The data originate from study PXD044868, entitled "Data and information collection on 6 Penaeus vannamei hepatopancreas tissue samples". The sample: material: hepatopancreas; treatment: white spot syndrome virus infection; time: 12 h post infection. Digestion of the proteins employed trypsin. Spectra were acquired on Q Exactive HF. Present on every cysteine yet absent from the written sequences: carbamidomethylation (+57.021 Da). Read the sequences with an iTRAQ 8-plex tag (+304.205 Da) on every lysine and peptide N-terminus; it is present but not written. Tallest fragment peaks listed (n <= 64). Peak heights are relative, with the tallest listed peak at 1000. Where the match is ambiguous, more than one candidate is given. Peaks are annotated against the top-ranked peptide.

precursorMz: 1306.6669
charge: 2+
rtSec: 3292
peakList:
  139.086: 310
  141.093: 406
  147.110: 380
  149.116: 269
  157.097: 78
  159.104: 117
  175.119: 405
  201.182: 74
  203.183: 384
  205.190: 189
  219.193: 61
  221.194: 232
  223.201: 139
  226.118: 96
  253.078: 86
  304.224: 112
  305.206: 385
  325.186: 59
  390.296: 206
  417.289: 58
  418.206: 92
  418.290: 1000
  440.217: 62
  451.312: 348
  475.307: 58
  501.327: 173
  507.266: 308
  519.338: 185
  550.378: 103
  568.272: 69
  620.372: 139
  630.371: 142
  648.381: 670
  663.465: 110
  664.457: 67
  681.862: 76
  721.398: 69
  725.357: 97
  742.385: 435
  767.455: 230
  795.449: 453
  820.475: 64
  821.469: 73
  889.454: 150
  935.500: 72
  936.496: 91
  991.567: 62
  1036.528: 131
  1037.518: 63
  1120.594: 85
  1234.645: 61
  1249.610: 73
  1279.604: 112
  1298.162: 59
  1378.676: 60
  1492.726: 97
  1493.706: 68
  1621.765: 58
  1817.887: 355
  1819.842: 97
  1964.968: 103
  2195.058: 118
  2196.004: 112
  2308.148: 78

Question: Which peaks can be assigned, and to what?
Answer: 175.119: y1 | 418.206: y3 | 742.385: y6 | 889.454: y7 | 1036.528: y8 | 1279.604: y10 | 1378.676: y11 | 1492.726: y12 | 1621.765: y13 | 1817.887: y15 | 1964.968: y16 | 2195.058: y18 | 418.290: b1 | 519.338: b2 | 648.381: b3 | 795.449: b4 | 991.567: b6 | 1234.645: b8 | 725.357: y6-NH3 | 501.327: b2-H2O | 630.371: b3-H2O | 390.296: a1 | 1298.162: prec-NH3^2 | 226.118: PQ internal | 325.186: PQV internal | 440.217: PVEN internal | 568.272: PQVQD internal

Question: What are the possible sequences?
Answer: ITEFPVENVNEFFPQVQDR, probability 0.99

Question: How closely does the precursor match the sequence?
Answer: Calculation gives m/z 1306.6685, hence an error of -1.3 ppm.

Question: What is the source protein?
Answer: Putative cadherin-23 (C7M84_001322, A0A423TU43), residues 107 to 125.

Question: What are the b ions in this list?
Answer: b1, b2, b3, b4, b6 and b8.